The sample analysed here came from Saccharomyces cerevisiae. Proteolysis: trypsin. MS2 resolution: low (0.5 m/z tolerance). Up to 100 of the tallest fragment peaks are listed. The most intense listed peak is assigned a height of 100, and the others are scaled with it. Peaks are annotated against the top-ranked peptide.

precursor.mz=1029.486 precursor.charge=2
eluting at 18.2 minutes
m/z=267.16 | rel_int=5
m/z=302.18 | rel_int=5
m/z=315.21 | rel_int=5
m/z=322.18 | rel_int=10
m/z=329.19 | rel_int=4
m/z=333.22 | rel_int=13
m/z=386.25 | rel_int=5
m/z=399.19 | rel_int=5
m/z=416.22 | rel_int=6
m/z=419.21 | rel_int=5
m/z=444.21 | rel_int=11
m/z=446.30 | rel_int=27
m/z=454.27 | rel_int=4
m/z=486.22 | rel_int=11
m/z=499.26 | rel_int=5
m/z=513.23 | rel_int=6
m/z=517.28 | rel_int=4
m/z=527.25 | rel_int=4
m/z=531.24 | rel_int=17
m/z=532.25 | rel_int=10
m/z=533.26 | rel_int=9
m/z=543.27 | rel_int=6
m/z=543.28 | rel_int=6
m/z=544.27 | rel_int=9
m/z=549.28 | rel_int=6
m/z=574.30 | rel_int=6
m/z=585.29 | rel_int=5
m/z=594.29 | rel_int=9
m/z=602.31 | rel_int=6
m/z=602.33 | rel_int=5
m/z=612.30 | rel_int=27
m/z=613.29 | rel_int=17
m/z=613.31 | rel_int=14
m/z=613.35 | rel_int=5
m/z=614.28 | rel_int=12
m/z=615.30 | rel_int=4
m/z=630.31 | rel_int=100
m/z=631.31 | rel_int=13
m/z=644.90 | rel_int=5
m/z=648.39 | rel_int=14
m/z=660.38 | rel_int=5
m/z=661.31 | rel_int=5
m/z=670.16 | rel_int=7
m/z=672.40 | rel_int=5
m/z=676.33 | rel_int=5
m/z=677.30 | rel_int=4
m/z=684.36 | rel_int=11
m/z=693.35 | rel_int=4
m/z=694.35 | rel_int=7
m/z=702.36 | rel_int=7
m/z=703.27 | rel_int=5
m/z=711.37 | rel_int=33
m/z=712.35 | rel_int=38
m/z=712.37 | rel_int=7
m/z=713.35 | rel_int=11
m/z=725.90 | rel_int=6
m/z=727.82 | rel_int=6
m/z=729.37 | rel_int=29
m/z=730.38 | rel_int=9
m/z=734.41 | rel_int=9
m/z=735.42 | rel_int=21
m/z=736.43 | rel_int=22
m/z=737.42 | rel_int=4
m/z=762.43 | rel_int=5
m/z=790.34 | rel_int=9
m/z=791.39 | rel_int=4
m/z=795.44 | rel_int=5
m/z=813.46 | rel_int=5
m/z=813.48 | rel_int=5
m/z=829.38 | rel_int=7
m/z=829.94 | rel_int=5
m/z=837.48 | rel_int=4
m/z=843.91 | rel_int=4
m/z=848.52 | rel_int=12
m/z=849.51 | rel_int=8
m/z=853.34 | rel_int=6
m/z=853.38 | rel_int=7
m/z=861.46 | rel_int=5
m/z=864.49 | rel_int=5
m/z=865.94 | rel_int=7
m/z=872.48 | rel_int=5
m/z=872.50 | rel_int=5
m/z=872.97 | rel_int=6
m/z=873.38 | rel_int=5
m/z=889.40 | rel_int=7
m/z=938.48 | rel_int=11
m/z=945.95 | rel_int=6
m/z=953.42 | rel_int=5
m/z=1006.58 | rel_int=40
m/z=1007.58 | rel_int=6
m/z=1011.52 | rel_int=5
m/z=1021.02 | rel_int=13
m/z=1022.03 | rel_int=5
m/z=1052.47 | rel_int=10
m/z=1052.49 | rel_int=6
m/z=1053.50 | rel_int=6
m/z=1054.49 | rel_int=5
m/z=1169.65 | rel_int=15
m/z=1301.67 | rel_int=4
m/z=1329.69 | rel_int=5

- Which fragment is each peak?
  y3 (333.22); y4 (446.30); y6 (648.39); y7 (735.42); y8 (848.52); y10 (1006.58); y11 (1169.65); y12 (1329.69); b3 (302.18); b5 (531.24); b6 (630.31); b7 (729.37); b8 (889.40); b9 (1052.47); y3-18 (315.21); b4-18 (399.19); b5-18 (513.23); b6-18 (612.30); b7-18 (711.37); b7-17 (712.35); a6 (602.31); a8 (861.46); b6 iso1 (631.31); b7 iso1 (730.38); y8 iso1 (849.51); y10 iso1 (1007.58)

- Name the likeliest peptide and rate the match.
  SVDDNVVC(+57.02)YGTLSTTLEGK
Posterior probability: 99%

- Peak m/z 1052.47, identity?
  m/z 1052.47 is due to b9, that is, the first 9 residues (SVDDNVVCY), charge 1+.

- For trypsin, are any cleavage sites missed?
  Zero.

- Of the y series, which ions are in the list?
  y3, y4, y6, y7, y8, y10, y11 and y12.